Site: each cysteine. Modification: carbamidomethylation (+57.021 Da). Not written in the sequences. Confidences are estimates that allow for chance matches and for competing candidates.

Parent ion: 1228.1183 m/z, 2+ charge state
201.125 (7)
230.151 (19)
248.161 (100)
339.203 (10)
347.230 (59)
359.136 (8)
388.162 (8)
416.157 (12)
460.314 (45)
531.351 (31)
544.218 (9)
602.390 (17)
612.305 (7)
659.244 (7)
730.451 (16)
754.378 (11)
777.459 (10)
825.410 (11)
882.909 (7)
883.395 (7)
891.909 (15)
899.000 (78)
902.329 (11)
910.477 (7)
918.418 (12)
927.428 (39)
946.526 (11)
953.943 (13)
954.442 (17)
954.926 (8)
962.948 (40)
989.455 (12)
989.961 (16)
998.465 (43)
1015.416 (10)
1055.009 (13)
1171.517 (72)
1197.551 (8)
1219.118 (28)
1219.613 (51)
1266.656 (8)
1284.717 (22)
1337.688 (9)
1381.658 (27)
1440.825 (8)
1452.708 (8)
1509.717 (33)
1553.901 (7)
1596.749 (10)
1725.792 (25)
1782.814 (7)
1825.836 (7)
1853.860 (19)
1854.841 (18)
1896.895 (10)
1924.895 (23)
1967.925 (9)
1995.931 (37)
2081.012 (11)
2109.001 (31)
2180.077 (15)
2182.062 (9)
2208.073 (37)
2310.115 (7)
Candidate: D(-h2o)GFGGQDGGELRPLQSEGAAALVTK
Est. probability: 75%
Competing matches: DGFGGQD(-h2o)GGELRPLQSEGAAALVTK, probability 10%; another sequence or form, probability 15%
Protein's organism: Homo sapiens
Peak annotations, taking the likeliest candidate:
| m/z | ion |
|---|---|
| 248.161 | y2 |
| 347.230 | y3 |
| 460.314 | y4 |
| 531.351 | y5 |
| 602.390 | y6 |
| 730.451 | y8 |
| 946.526 | y10 |
| 1284.717 | y13 |
| 1440.825 | y14 |
| 1553.901 | y15 |
| 777.459 | y15^2 |
| 899.000 | y18^2 |
| 359.136 | b4 |
| 416.157 | b5 |
| 544.218 | b6 |
| 659.244 | b7 |
| 902.329 | b10 |
| 1015.416 | b11 |
| 1171.517 | b12 |
| 1381.658 | b14 |
| 1509.717 | b15 |
| 1596.749 | b16 |
| 1725.792 | b17 |
| 1782.814 | b18 |
| 891.909 | b18^2 |
| 1853.860 | b19 |
| 927.428 | b19^2 |
| 1924.895 | b20 |
| 962.948 | b20^2 |
| 1995.931 | b21 |
| 998.465 | b21^2 |
| 2109.001 | b22 |
| 1055.009 | b22^2 |
| 2208.073 | b23 |
| 230.151 | y2-18 |
| 882.909 | b18-18^2 |
| 883.395 | b18-17^2 |
| 918.418 | b19-18^2 |
| 953.943 | b20-18^2 |
| 954.442 | b20-17^2 |
| 989.455 | b21-18^2 |
| 989.961 | b21-17^2 |
| 388.162 | a5 |
| 1896.895 | a20 |
| 1967.925 | a21 |
| 2081.012 | a22 |
| 2180.077 | a23 |
| 1219.118 | precursor-18^2 |
| 1219.613 | precursor-17^2 |
| 201.125 | internal VT |
| 339.203 | internal PLQ |
| 612.305 | internal PLQSEG |

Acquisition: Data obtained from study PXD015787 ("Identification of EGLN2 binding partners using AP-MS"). Origin (species): Homo sapiens. Cleavage enzyme: trypsin. How were the spectra acquired? On Q Exactive, using HCD.